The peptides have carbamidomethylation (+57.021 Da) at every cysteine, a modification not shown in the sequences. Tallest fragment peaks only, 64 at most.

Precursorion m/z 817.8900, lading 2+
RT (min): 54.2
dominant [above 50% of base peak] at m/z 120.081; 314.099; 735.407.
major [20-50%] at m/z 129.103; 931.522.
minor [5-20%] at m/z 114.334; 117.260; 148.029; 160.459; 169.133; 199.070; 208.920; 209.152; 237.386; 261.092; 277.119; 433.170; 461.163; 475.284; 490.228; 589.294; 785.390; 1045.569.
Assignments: 120.081: imm F; 129.103: y1-H2O; 199.070: b2; 277.119: internal FE; 314.099: b3; 433.170: a4; 461.163: b4; 475.284: y5; 490.228: internal PYTGA; 589.294: internal PYTGAV; 735.407: y7; 931.522: y9; 1045.569: y10
ID: (+26.02)-DGDFENPVPYTGAVK (85%)
Modifications: an acetaldehyde adduct on the N-terminus
Theoretical neutral mass: 1633.7624 Da
Precursor error: +1.9 ppm
Matched intensity: 80%
Organism: Homo sapiens
Order taken from the database: D1-G2, P7-V8, P9-Y10, T11-K15

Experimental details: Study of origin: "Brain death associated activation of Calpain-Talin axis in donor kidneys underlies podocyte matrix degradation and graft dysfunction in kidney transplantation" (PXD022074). Source organism: Homo sapiens. Digestion enzyme: trypsin. Spectra were acquired on Q Exactive HF.